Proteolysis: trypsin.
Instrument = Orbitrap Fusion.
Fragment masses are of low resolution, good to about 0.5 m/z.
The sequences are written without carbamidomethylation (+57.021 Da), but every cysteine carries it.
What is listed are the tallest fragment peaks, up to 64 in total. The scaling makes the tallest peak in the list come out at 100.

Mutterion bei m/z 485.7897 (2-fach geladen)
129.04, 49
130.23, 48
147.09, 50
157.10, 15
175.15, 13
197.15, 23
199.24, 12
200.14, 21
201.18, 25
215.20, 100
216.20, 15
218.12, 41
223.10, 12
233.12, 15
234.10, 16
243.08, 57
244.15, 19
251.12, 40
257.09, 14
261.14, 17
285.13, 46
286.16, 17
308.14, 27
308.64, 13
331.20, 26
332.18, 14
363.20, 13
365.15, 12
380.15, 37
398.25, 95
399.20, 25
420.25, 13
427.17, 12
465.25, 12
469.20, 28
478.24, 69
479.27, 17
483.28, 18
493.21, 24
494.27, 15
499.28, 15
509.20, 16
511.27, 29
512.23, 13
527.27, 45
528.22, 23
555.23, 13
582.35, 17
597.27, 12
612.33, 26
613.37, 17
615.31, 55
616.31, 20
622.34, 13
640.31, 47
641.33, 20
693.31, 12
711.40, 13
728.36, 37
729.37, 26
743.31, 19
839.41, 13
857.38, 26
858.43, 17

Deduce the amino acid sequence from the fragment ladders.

At charge 2+, a precursor m/z of 485.7897 gives a neutral mass of 969.565 Da.

Beginning at water plus a proton (19.018), read the y ions from the C-terminus:
y1 147.09: +128.07 = K/Q
y2 218.12: +71.03 = A
y3 331.20: +113.08 = L/I
y4 478.24: +147.04 = F
y5 615.31: +137.07 = H
y6 728.36: +113.05 = L/I
y7 857.38: +129.02 = E
From the last y ion to the whole peptide (MH+): 113.19 = L/I

The b ions, taken from the N-terminus, build up from a proton (1.007):
b2 243.08: +242.07 = possibly E + L/I, or K/Q + N
b4 493.21: +250.13 = possibly H + L/I, or S + Y
b5 640.31: +147.10 = F
End of the b ladder to MH+ - H2O: 312.25 = a mass that would fit R + R

Result: LELHFIAK, 969.565 Da (calculated). The steps do not tell L from I or K from Q, so the letters chosen there are not shown by the ladders.

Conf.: 99%
Assigned peaks: 129.04 is y1-H2O, 147.09 is y1, 200.14 is y2-H2O, 215.20 is a2, 218.12 is y2, 243.08 is b2, 308.14 is y5 2+, 331.20 is y3, 478.24 is y4, 479.27 is y4 isotope, 493.21 is b4, 615.31 is y5, 616.31 is y5 isotope, 622.34 is b5-H2O, 640.31 is b5, 641.33 is b5 isotope, 711.40 is y6-NH3, 728.36 is y6, 839.41 is y7-H2O, 857.38 is y7, 858.43 is y7 isotope